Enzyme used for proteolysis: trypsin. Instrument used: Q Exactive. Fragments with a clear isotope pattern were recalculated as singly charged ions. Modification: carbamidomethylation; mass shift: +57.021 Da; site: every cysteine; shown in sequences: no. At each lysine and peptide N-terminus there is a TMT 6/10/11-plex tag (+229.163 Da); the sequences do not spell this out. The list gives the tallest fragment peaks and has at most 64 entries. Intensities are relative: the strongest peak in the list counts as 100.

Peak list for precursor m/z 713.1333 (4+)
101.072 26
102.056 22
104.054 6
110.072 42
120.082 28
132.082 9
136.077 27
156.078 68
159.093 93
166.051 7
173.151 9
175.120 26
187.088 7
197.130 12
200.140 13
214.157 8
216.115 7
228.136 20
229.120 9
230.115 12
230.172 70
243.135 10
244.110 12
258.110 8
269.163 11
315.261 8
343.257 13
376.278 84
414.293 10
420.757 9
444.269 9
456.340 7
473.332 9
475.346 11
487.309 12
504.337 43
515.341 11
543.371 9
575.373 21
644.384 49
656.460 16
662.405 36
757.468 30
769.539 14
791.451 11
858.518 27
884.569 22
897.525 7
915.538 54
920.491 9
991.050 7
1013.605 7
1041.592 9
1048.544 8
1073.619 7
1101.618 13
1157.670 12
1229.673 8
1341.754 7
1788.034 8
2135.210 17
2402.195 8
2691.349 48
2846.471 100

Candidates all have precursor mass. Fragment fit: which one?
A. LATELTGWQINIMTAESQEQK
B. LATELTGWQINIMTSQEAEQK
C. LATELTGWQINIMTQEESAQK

Best fit: C
For the b and y ions, the match counts are 12 for A, 12 for B and 16 for C.

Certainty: 99%
Annotation: 159.09 Imm-W, 376.28 y1, 230.17 whole tag, 915.54 b7, 644.38 b4, 504.34 y2, 662.41 y4, 757.47 b5, 858.52 b6, 101.07 Imm-Q, 102.06 Imm-E, 575.37 y3, 228.14 IN internal, 343.26 b1, 1101.62 b8, 200.14 IN-CO internal, 487.31 y2-NH3, 244.11 GW internal, 230.12 TQ internal, 791.45 y5, 515.34 b3, 414.29 b2, 243.14 EL internal, 920.49 y6, 315.26 a1, 1048.54 y7, 258.11 QE internal, 1229.67 b9, 897.53 b7-H2O, 216.12 GW-CO internal, 1073.62 a8, 104.05 Imm-M